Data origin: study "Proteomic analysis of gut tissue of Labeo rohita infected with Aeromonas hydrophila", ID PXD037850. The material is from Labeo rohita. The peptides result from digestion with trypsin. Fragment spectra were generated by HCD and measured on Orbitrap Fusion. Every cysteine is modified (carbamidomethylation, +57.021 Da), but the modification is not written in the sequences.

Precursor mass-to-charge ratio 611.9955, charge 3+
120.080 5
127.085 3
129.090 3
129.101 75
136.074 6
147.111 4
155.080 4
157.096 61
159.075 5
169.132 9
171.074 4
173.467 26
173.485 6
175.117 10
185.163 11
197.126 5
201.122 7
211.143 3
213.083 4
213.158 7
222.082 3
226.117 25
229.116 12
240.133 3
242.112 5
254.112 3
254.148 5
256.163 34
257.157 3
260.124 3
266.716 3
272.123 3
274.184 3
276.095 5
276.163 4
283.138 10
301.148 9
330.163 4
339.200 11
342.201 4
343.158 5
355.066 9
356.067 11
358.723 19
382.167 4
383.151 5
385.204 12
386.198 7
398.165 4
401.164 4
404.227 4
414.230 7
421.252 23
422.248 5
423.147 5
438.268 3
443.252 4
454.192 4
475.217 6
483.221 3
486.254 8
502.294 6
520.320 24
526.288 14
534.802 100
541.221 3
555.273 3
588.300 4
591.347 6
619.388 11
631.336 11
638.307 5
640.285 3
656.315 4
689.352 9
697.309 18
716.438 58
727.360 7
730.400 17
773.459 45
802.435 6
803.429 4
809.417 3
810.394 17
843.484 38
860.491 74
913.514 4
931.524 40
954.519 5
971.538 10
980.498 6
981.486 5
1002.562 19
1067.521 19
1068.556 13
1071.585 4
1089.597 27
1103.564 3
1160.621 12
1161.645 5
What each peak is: 175.117 y1, 274.184 y2, 421.252 y3, 520.320 y4, 619.388 y5, 716.438 y6, 358.723 y6^2+, 773.459 y7, 860.491 y8, 931.524 y9, 1002.562 y10, 1089.597 y11, 1160.621 y12, 157.096 b1, 256.163 b2, 385.204 b3, 486.254 b4, 257.157 y2-NH3, 404.227 y3-NH3, 913.514 y9-H2O, 1071.585 y11-H2O, 555.273 b5-H2O, 656.315 b6-H2O, 727.360 b7-H2O, 129.101 a1, 127.085 int GP-CO, 155.080 int GP, 159.075 int AS, 169.132 int PV-CO, 197.126 int PV, 201.122 int VE-CO, 229.116 int VE, 242.112 int SGP, 254.148 int GPV, 260.124 int STA, 301.148 int ASAA, 330.163 int VET, 120.080 immonium F
Putative IDs:
#1 [+43.0058]-LVETSTASAASGPVVFVR [90%]
Modified residues: carbamylation on the N-terminus
Formula: C80H132N22O27
Organism: Labeo rohita
Neutral mass: 1832.965 Da
Order not shown by the fragments: S5-T6